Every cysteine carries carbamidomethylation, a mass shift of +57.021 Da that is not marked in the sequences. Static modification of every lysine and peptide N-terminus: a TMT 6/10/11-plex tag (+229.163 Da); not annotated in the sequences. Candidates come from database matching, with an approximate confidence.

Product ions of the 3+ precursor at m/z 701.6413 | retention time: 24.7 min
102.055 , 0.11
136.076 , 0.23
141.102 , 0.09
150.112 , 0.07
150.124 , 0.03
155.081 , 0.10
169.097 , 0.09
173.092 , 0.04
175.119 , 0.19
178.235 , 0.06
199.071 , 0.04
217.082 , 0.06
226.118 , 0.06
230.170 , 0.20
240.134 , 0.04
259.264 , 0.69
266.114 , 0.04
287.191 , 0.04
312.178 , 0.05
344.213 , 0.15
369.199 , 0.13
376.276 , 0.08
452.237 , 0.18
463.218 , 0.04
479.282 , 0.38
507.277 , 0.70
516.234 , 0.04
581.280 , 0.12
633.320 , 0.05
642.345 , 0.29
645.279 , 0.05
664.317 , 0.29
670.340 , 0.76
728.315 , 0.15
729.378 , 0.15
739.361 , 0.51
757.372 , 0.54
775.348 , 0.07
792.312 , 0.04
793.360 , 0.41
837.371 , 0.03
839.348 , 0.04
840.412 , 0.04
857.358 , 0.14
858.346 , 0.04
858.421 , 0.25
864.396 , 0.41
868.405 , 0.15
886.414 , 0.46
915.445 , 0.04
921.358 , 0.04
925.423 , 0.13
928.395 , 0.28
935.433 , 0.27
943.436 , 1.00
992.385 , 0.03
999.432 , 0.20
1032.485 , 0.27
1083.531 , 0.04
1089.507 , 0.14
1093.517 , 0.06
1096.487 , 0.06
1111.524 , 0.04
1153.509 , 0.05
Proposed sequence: GGYYSEGPAAEM(ox)EM(ox)GHR
Conf.: very strong
Mods: oxidation on M12 and oxidation on M14; Formula: C85[13C]4H132N23[15N]O31S2; Precursor error: -0.7 ppm; Matched intensity: 73%; Bonds covered: 15 of 16; Source protein: FMN-dependent NADH:quinone oxidoreductase 2 (azoR2, O32224)
Fragment annotation:
175.119  y1
312.178  y2
369.199  y3
516.234  y4
645.279  y5
792.312  y6
921.358  y7
992.385  y8
287.191  b1
344.213  b2
507.277  b3
670.340  b4
757.372  b5
886.414  b6
943.436  b7
1111.524  b9
452.237  y4-CH4SO
581.280  y5-CH4SO
728.315  y6-CH4SO
857.358  y7-CH4SO
928.395  y8-CH4SO
999.432  y9-CH4SO
1096.487  y10-CH4SO
1153.509  y11-CH4SO
739.361  b5-H2O
868.405  b6-H2O
925.423  b7-H2O
1093.517  b9-H2O
479.282  a3
642.345  a4
729.378  a5
858.421  a6
915.445  a7
1083.531  a9
141.102  int(PA-CO)
155.081  int(GP)
169.097  int(PA)
199.071  int(SE-H2O)
217.082  int(SE)
226.118  int(GPA)
240.134  int(PAA)
102.055  Imm-E
136.076  Imm-Y
230.170  tag ion

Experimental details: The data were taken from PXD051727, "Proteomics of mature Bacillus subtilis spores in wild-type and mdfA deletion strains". Sample organism: Bacillus subtilis PY79. Recorded for this sample: strain: PY79; material: mature spores; extract: high pH reversed-phase peptide fraction; fraction: 2. The proteins had been digested by trypsin. The instrument in this experiment was Orbitrap Fusion.